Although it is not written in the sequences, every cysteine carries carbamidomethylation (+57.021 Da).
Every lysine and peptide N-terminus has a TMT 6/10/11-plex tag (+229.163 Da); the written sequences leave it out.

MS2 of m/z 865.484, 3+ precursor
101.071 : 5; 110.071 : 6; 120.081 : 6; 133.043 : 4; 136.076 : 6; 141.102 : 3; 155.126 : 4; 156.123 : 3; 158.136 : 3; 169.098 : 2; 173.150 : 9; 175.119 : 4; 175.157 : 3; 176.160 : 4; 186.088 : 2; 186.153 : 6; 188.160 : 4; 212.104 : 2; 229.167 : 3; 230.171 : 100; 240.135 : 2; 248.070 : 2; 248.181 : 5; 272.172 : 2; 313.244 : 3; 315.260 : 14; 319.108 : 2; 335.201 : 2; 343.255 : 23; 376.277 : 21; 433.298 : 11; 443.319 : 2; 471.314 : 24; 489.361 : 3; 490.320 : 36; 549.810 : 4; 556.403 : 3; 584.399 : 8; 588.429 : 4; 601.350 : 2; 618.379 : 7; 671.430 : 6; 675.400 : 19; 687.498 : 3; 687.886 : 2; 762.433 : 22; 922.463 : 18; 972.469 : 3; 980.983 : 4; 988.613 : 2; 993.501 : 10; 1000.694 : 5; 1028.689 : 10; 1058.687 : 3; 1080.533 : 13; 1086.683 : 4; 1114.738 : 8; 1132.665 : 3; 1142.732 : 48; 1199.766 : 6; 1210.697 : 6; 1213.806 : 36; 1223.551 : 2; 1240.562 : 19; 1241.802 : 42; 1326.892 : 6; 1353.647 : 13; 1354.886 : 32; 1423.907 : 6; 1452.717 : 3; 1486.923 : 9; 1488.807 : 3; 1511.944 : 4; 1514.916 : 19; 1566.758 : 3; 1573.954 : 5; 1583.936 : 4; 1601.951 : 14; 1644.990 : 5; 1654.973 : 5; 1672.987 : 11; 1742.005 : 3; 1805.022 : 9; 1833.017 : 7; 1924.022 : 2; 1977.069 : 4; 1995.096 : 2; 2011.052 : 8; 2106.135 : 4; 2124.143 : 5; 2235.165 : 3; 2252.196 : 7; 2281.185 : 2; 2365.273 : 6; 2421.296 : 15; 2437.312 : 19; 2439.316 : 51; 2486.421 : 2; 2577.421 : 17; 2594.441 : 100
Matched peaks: 376.277 y1 +K, 433.298 y2 +G, 490.320 y3 +G, 618.379 y4 +Q, 675.400 y5 +G, 762.433 y6 +S, 922.463 y7 +C, 993.501 y8 +A, 1080.533 y9 +S, 1240.562 y10 +C, 1353.647 y11 +L, 1452.717 y12 +V, 1566.758 y13 +N, 1924.022 y14 +K, 2011.052 y15 +S, 2124.143 y16 +L, 2252.196 y17 +Q, 343.255 b1 +L, 471.314 b2 +Q, 584.399 b3 +L, 671.430 b4 +S, 1028.689 b5 +K, 1142.732 b6 +N, 1241.802 b7 +V, 1354.886 b8 +L, 1514.916 b9 +C, 1601.951 b10 +S, 1672.987 b11 +A, 1833.017 b12 +C, 1977.069 b14 +SG, 601.350 y4-17, 2106.135 y16-18, 2235.165 y17-17, 1583.936 b10-18, 1654.973 b11-18, 315.260 a1, 443.319 a2, 556.403 a3, 1000.694 a5, 1114.738 a6, 1213.806 a7, 1326.892 a8, 1486.923 a9, 1573.954 a10, 1644.990 a11, 1805.022 a12, 2594.441 p, 186.088 internal GQ, 248.070 internal CS, 319.108 internal CSA, 101.071 imm(Q), 133.043 imm(C(cam)), 230.171 tag ion
Best hit: LQLSKNVLCSACSGQGGK
P(correct): 99%
Modified residues: only the fixed ones
Formula: C101[13C]12H195N28[15N]3O33S2
Share of listed intensity explained: 76%
Bond coverage: 17 of 17
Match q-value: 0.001
Observed mass: 2593.430 Da
Stretches of unproven order: none

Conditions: Organism: Homo sapiens. Sample conditions: strain: iPSC line with NKX2-1 GFP and SFTPC tdTomato reporters; material: iPSC-derived alveolar epithelial type 2 cells; genotype: doxycycline-inducible KRAS G12D in AAVS1; extract: whole proteome; tmt mix: doxycycline vs vehicle. The proteins were cleaved with trypsin. Instrument = Q Exactive HF-X. Charge deconvolution was applied to those fragments whose charge was readable.